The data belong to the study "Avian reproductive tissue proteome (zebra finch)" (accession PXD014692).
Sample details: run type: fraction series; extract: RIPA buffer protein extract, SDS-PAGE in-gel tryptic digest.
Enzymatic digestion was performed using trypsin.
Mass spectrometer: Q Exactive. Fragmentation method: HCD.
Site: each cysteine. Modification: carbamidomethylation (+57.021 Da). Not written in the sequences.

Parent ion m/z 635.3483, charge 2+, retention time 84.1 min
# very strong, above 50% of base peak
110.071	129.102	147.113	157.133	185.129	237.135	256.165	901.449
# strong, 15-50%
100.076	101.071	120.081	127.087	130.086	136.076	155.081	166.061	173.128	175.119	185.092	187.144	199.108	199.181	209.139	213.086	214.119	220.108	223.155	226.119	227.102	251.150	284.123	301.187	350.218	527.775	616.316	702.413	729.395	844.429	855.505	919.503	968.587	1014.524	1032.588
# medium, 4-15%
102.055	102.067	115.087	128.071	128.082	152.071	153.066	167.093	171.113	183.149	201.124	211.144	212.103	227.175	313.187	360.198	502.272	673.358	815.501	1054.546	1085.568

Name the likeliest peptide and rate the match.
ALALGDLNAAGQR
Conf.: 0.99

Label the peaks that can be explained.
101.071: immonium Q; 157.133: a2; 175.119: y1; 185.129: b2; 256.165: b3; 360.198: y3; 502.272: y5; 616.316: y6; 729.395: y7; 844.429: y8; 901.449: y9; 1014.524: y10; 1085.568: y11

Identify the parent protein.
Pyruvate carboxylase (PC, A0A674GEJ8), residues 1060 to 1072; the same sequence is also encoded elsewhere (other genes: 1).

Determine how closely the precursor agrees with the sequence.
The calculated value is m/z 635.3491, and the resulting error is -1.3 ppm.